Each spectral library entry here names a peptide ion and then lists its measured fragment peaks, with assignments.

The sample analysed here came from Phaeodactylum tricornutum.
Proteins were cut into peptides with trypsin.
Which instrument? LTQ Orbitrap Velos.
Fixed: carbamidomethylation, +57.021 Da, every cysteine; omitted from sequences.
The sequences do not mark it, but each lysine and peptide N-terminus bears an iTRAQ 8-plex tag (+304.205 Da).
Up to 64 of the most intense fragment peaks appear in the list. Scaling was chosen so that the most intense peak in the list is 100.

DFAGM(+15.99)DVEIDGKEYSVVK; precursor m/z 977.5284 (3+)
139.086 5
141.094 8
143.102 4
145.109 7
147.110 13
149.116 4
157.097 4
159.104 4
161.111 5
201.183 20
203.184 18
205.190 6
219.194 27
221.194 26
223.201 9
297.156 6
305.209 13 whole tag
315.166 4
420.236 39 b1
451.314 34 y1
550.381 17 y2
567.303 8 b2
638.340 14 b3
649.446 5 y3
695.358 5 b4
736.483 9 y4
759.456 33 y8^2
816.972 6 y9^2
873.514 5 y10^2
893.418 6 b6-64
899.544 10 y5
900.569 4
945.502 4
950.511 6
955.848 10
956.188 100 precursor-64^3
957.391 7
957.563 5
971.521 7 precursor-18^3
972.179 9
987.564 10 y12^2
988.080 6
1016.498 4 b13^2
1028.583 8 y6
1056.493 5 b7
1110.063 5
1185.533 7 b8
1209.113 4
1224.167 6
1241.132 7
1256.164 4 y17^2
1256.664 7 y17^2+i
1272.699 4
1281.675 26
1312.684 4
1313.679 29
1324.186 6
1349.647 10 b10-64
1355.694 5
1360.729 5
1392.719 5
1394.211 5
1413.647 11 b10
1517.906 4 y8
Assignment confidence: 0.99

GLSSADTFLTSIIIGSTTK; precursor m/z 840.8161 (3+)
145.107 7
147.109 5
171.075 6
175.119 5
199.180 8 internal II-28
201.122 5 internal LS
201.184 14
203.183 5
219.194 24
221.194 8
223.200 7
227.176 5 internal II
284.162 7
305.209 13 whole tag
341.219 7
344.199 5
371.171 6
394.310 5
412.320 5
418.295 5
430.329 5
451.315 34 y1
454.752 5
459.745 16
468.750 19
475.315 8 b2
528.287 6
533.278 56
542.283 37
552.363 25 y2
561.363 4
579.382 9
597.392 8
598.826 47
640.344 25
649.349 28
653.409 15 y3
674.854 34
683.859 27
720.415 8 b5
738.430 6
740.449 34
740.905 8
761.442 6
779.452 8 y5-18
796.462 6
797.463 100 y5
835.441 18 b6
874.526 6
892.552 5
910.549 48 y6
918.477 17 b7-18
936.491 38 b7
1023.631 31 y7
1082.557 5
1083.559 64 b8
1085.550 8
1108.619 12
1109.645 5
1196.639 22 b9
1297.683 6 b10
1348.702 6
1366.709 30 b11-18
1480.823 5
Assignment confidence: 0.99